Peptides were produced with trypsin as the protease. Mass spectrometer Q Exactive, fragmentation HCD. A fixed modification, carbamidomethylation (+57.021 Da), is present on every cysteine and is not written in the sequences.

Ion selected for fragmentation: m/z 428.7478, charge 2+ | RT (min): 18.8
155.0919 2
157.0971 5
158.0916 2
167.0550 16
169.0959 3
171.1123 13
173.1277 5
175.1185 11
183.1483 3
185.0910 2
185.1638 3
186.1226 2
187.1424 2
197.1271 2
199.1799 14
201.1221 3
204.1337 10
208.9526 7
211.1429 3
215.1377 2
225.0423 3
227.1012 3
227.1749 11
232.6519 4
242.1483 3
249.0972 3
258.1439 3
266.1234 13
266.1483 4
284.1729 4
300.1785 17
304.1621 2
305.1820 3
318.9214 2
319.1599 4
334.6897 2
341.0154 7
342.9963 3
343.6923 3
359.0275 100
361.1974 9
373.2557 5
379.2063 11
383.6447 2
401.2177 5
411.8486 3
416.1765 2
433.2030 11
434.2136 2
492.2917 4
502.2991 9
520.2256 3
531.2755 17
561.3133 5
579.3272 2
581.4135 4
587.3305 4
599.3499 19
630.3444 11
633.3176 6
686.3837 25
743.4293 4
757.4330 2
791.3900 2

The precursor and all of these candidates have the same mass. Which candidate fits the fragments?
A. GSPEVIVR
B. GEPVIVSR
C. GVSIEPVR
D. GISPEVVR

The answer is D. In terms of matched b and y ions, the counts are 1 for A, 1 for B, 2 for C and 9 for D.

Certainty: secure, 99%
Ions assigned: [(686.38, "y6"), (599.35, "y5"), (300.18, "y5 2+"), (171.11, "b2"), (175.12, "y1"), (502.30, "y4"), (373.26, "y3"), (343.69, "y6 2+"), (258.14, "b3"), (158.09, "y1-NH3"), (334.69, "y6-H2O 2+")]